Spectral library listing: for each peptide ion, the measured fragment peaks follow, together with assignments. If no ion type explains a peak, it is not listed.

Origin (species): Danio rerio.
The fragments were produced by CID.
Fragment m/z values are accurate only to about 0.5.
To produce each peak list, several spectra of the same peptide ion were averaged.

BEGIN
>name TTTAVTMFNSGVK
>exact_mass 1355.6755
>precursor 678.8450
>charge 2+
|mass|int|annotation|
|:---|:---|:---|
|357.20|27|b4-18|
|390.20|12|y4|
|456.40|27|b5-18|
|474.40|33|b5|
|504.40|29|y5|
|575.40|16|b6|
|651.40|100|y6|
|688.40|25|b7-18|
|782.40|63|y7|
|883.60|95|y8|
|1154.60|15|y11|
|1210.80|14|b12|
END
Est. probability: 0.99

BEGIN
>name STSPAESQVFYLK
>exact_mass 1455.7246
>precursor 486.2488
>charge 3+
|mass|int|annotation|
|:---|:---|:---|
|394.80|11|b8^2+|
|399.20|9|y6^2+|
|423.40|25|y3|
|424.20|9|y3 isotope|
|426.20|21|b5-18|
|435.20|33|b9-18^2+|
|442.80|47|y7^2+|
|444.20|63|b5 or b9^2+|
|480.60|89|p-18^3+|
|517.80|15|b10^2+|
|570.40|100|y4|
|571.40|42|y4 isotope|
|573.20|40|b6|
|574.20|12|b6 isotope|
|591.40|11|y10^2+|
|634.80|33|y11^2+|
|655.80|19|b12^2+|
|669.40|59|y5|
|670.40|23|y5 isotope|
|788.40|20|b8|
|789.40|9|b8 isotope|
END
Est. probability: 0.99

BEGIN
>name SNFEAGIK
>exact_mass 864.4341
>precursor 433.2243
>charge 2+
|mass|int|annotation|
|:---|:---|:---|
|147.00|7|y1|
|185.00|6|b2-17|
|202.00|35|b2|
|317.20|15|y3|
|332.20|5|b3-17|
|349.20|14|b3|
|350.20|4|b3 isotope|
|388.20|26|y4|
|424.60|53|p-18^2+|
|461.20|16|b4-17|
|517.40|25|y5|
|664.40|100|y6|
|665.40|41|y6 isotope|
|702.20|17|b7-17|
|703.20|8|b7-17 isotope|
|719.20|5|b7|
END
Est. probability: 0.99